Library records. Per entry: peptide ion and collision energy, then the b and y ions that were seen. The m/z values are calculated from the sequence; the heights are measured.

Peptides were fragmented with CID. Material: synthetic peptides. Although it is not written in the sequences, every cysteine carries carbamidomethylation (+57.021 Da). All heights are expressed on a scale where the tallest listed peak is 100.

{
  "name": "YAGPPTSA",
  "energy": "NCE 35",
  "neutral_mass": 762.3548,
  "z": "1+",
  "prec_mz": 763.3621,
  "peakList": {"278.135": [6, "y(3)"], "375.187": [10, "y(4)"], "389.182": [2, "b(4)"], "472.240": [82, "y(5)"], "486.235": [2, "b(5)"], "529.262": [100, "y(6)"], "587.282": [25, "b(6)"], "600.299": [5, "y(7)"], "674.314": [44, "b(7)"]}
}

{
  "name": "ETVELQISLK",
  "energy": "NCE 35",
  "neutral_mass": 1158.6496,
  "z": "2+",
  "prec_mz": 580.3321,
  "peakList": {"231.098": [5, "b(2)"], "260.197": [14, "y(2)"], "294.689": [5, "y(5)++"], "330.166": [3, "b(3)"], "347.229": [86, "y(3)"], "415.753": [5, "y(7)++"], "459.209": [10, "b(4)"], "460.313": [78, "y(4)"], "465.287": [29, "y(8)++"], "515.811": [8, "y(9)++"], "572.293": [51, "b(5)"], "588.372": [100, "y(5)"], "700.351": [5, "b(6)"], "701.456": [81, "y(6)"], "813.435": [14, "b(7)"], "830.498": [63, "y(7)"], "900.467": [10, "b(8)"], "929.567": [22, "y(8)"], "1013.551": [8, "b(9)"], "1030.614": [2, "y(9)"]}
}

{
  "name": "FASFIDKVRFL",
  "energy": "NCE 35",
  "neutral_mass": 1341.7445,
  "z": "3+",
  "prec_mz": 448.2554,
  "peakList": {"219.113": [6, "b(2)"], "331.721": [2, "y(5)++"], "519.311": [3, "y(8)++"], "534.340": [2, "y(4)"], "562.827": [100, "y(9)++"], "598.345": [21, "y(10)++"]}
}

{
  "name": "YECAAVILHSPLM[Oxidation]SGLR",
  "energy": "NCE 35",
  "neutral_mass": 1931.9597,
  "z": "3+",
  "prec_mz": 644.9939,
  "peakList": {"293.113": [10, "b(2)"], "453.144": [6, "b(3)"], "507.263": [3, "y(9)++"], "524.181": [2, "b(4)"], "529.260": [1, "b(9)++"], "563.805": [7, "y(10)++"], "572.776": [1, "b(10)++"], "579.292": [1, "y(5)"], "595.218": [3, "b(5)"], "620.348": [12, "y(11)++"], "621.303": [3, "b(11)++"], "669.882": [12, "y(12)++"], "694.286": [3, "b(6)"], "705.400": [21, "y(13)++"], "740.919": [26, "y(14)++"], "789.429": [8, "y(7)"], "807.371": [2, "b(7)"], "820.934": [100, "y(15)++"], "823.389": [1, "b(15)++"], "876.461": [7, "y(8)"], "885.456": [8, "y(16)++"], "1013.520": [2, "y(9)"]}
}

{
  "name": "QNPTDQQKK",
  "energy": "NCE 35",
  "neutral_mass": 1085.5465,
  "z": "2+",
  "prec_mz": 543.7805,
  "peakList": {"243.109": [25, "b(2)"], "266.166": [7, "y(4)++"], "275.208": [8, "y(2)"], "323.680": [2, "y(5)++"], "340.162": [3, "b(3)"], "374.203": [2, "y(6)++"], "403.266": [4, "y(3)"], "422.730": [44, "y(7)++"], "441.209": [3, "b(4)"], "470.728": [30, "b(8)++"], "479.751": [38, "y(8)++"], "531.325": [100, "y(4)"], "556.236": [19, "b(5)"], "646.352": [11, "y(5)"], "684.295": [3, "b(6)"], "747.400": [6, "y(6)"], "812.353": [24, "b(7)"], "844.452": [95, "y(7)"], "940.448": [27, "b(8)"], "958.495": [15, "y(8)"]}
}

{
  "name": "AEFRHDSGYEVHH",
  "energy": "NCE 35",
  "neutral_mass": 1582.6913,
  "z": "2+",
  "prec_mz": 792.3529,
  "peakList": {"392.204": [10, "y(3)"], "504.257": [6, "b(4)"], "596.755": [29, "b(10)++"], "641.315": [4, "b(5)"], "646.289": [26, "b(11)++"], "692.313": [96, "y(11)++"], "714.818": [100, "b(12)++"], "741.331": [4, "y(6)"], "756.342": [32, "b(6)"], "828.363": [36, "y(7)"], "900.396": [4, "b(8)"], "943.390": [15, "y(8)"], "1063.459": [6, "b(9)"], "1080.449": [13, "y(9)"], "1192.502": [26, "b(10)"], "1291.570": [54, "b(11)"], "1428.629": [43, "b(12)"]}
}

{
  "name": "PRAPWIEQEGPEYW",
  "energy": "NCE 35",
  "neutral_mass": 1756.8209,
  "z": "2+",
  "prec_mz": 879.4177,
  "peakList": {"325.198": [4, "b(3)"], "368.160": [10, "y(2)"], "489.761": [2, "b(8)++"], "497.203": [1, "y(3)"], "554.283": [1, "b(9)++"], "582.793": [3, "b(10)++"], "594.256": [12, "y(4)"], "608.330": [19, "b(5)"], "631.320": [4, "b(11)++"], "651.277": [19, "y(5)"], "695.841": [33, "b(12)++"], "721.414": [42, "b(6)"], "777.373": [100, "b(13)++"], "780.320": [10, "y(6)"], "830.891": [9, "y(13)++"], "850.457": [48, "b(7)"], "908.378": [6, "y(7)"], "978.516": [21, "b(8)"], "1037.421": [12, "y(8)"], "1107.558": [46, "b(9)"], "1150.505": [5, "y(9)"], "1164.580": [24, "b(10)"], "1261.632": [1, "b(11)"], "1390.675": [22, "b(12)"], "1433.637": [5, "y(11)"], "1504.674": [6, "y(12)"], "1553.738": [7, "b(13)"]}
}

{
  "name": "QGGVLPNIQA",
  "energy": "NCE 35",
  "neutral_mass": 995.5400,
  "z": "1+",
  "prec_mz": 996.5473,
  "peakList": {"331.198": [2, "y(3)"], "455.261": [2, "b(5)"], "542.293": [100, "y(5)"], "552.314": [1, "b(6)"], "655.377": [19, "y(6)"], "666.357": [5, "b(7)"], "779.441": [28, "b(8)"], "811.467": [4, "y(8)"], "868.489": [3, "y(9)"], "907.500": [23, "b(9)"]}
}

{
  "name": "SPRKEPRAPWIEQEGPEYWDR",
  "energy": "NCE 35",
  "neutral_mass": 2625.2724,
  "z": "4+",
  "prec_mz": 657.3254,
  "peakList": {"284.500": [1, "b(7)+++"], "290.146": [3, "y(2)"], "320.148": [1, "y(4)++"], "426.246": [1, "b(7)++"], "433.196": [48, "y(6)++"], "440.251": [2, "b(11)+++"], "461.764": [29, "b(8)++"], "476.225": [16, "y(3)"], "483.265": [15, "b(12)+++"], "526.228": [48, "y(8)++"], "568.965": [95, "b(14)+++"], "587.973": [100, "b(15)+++"], "590.257": [8, "y(9)++"], "598.331": [3, "b(5)"], "603.331": [5, "b(10)++"], "620.323": [4, "b(16)+++"], "639.289": [15, "y(4)"], "644.639": [1, "y(15)+++"], "659.873": [3, "b(11)++"], "663.338": [14, "b(17)+++"], "676.990": [2, "y(16)+++"], "711.320": [3, "y(11)++"], "724.394": [39, "b(12)++"], "768.331": [6, "y(5)"], "779.719": [8, "b(19)+++"], "788.423": [22, "b(13)++"], "818.061": [5, "b(20)+++"], "852.944": [48, "b(14)++"], "865.384": [29, "y(6)"], "881.455": [58, "b(15)++"], "922.405": [30, "y(7)"], "929.982": [1, "b(16)++"], "994.503": [5, "b(17)++"], "1014.982": [3, "y(16)++"], "1051.448": [9, "y(8)"], "1179.506": [2, "y(9)"]}
}

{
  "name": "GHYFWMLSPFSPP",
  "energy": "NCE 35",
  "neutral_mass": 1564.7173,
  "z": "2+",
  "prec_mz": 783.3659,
  "peakList": {"300.155": [25, "y(3)"], "358.151": [2, "b(3)"], "505.219": [2, "b(4)"], "631.309": [82, "y(6)"], "633.792": [2, "b(10)++"], "691.299": [7, "b(5)"], "744.393": [16, "y(7)"], "754.855": [9, "y(12)++"], "822.339": [17, "b(6)"], "875.433": [4, "y(8)"], "935.423": [100, "b(7)"], "1061.512": [4, "y(9)"], "1266.576": [41, "b(10)"]}
}

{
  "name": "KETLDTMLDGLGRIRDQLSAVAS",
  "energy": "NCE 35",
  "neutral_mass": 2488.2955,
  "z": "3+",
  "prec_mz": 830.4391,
  "peakList": {"258.145": [2, "b(2)"], "472.277": [2, "b(4)"], "552.766": [1, "b(10)++"], "587.304": [8, "b(5)"], "608.344": [2, "y(11)++"], "636.855": [2, "y(12)++"], "637.818": [1, "b(12)++"], "675.367": [9, "y(7)"], "688.351": [2, "b(6)"], "693.397": [3, "y(13)++"], "715.869": [4, "b(13)++"], "721.907": [100, "y(14)++"], "772.411": [9, "b(14)++"], "779.421": [8, "y(15)++"], "790.394": [4, "y(8)"], "819.392": [3, "b(7)"], "850.462": [1, "b(15)++"], "901.483": [8, "y(17)++"], "907.975": [44, "b(16)++"], "932.476": [1, "b(8)"], "946.495": [3, "y(9)"], "952.007": [42, "y(18)++"], "972.004": [2, "b(17)++"], "1009.520": [32, "y(19)++"], "1028.546": [8, "b(18)++"], "1047.503": [20, "b(9)"], "1059.579": [2, "y(10)"], "1066.062": [24, "y(20)++"], "1107.581": [29, "b(20)++"], "1116.586": [94, "y(21)++"], "1157.115": [24, "b(21)++"], "1181.108": [87, "y(22)++"], "1192.634": [8, "b(22)++"], "1442.807": [3, "y(14)"]}
}

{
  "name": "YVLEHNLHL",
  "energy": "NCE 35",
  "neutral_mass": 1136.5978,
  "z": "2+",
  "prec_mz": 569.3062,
  "peakList": {"263.139": [26, "b(2)"], "269.161": [9, "y(2)"], "317.177": [8, "y(5)++"], "376.223": [7, "b(3)"], "382.245": [7, "y(3)"], "438.240": [87, "y(7)++"], "487.775": [15, "y(8)++"], "496.288": [11, "y(4)"], "503.759": [100, "b(8)++"], "505.266": [5, "b(4)"], "633.347": [32, "y(5)"], "642.325": [7, "b(5)"], "756.367": [4, "b(6)"], "762.389": [24, "y(6)"], "869.452": [16, "b(7)"], "875.473": [60, "y(7)"], "1006.510": [1, "b(8)"]}
}